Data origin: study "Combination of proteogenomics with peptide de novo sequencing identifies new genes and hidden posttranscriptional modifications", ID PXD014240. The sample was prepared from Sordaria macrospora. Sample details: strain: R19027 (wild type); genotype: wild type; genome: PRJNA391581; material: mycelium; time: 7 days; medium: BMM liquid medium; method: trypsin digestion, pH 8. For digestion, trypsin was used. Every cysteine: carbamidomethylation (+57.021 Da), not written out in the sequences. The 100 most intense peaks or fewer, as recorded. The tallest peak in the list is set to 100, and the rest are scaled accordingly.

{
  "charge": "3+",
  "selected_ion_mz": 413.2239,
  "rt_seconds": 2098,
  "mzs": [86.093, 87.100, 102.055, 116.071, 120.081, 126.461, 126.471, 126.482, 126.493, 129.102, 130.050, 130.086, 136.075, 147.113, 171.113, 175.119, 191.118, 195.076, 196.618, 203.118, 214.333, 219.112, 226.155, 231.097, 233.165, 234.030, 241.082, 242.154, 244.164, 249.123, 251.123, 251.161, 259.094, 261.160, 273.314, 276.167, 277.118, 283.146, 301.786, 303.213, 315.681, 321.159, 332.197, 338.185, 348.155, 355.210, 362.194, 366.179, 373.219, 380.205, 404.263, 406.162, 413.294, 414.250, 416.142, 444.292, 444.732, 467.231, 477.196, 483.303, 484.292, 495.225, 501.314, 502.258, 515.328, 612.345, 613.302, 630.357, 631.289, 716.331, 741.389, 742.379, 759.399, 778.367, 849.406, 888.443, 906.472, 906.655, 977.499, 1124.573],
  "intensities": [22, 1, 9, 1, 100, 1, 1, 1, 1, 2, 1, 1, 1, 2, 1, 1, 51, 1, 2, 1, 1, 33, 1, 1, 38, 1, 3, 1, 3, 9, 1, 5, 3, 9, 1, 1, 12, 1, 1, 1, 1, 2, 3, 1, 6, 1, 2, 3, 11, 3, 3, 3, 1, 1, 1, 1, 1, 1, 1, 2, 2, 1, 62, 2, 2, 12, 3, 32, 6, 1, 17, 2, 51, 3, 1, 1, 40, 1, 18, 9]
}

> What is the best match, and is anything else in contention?
LFAFEEPTRK
Probability correct: 0.99

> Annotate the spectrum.
120.081 immonium F, 501.314 y4, 191.118 internal-FA-CO, 759.399 y6, 906.472 y7, 233.165 a2, 219.112 internal-FA, 630.357 y5, 977.499 y8, 741.389 y6-H2O, 612.345 y5-H2O, 277.118 internal-FE, 249.123 internal-FE-CO, 1124.573 y9, 102.055 immonium E, 261.160 b2, 348.155 internal-AFE, 251.161 y4++, 404.263 y3, 332.197 b3, 380.205 y6++, 406.162 internal-FEE, 366.179 internal-FAF, 259.094 internal-EE, 241.082 internal-EE-H2O, 483.303 y4-H2O, 742.379 y6-NH3, 147.113 y1, 484.292 y4-NH3, 129.102 y1-H2O, 355.210 internal-PTR, 477.196 internal-AFEE, 444.732 y7-H2O++, 495.225 internal-FAFE, 303.213 y2, 315.681 y5++, 130.086 y1-NH3, 231.097 internal-EE-CO, 242.154 y4-H2O++

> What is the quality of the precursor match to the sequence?
Calc. m/z 413.2240, error -0.3 ppm.

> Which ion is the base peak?
m/z: 120.081 | Ion: immonium F | Description: the immonium ion of phenylalanine

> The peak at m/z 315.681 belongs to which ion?
Identity of m/z 315.681: y5++ - the last 5 residues (EPTRK), charge 2+.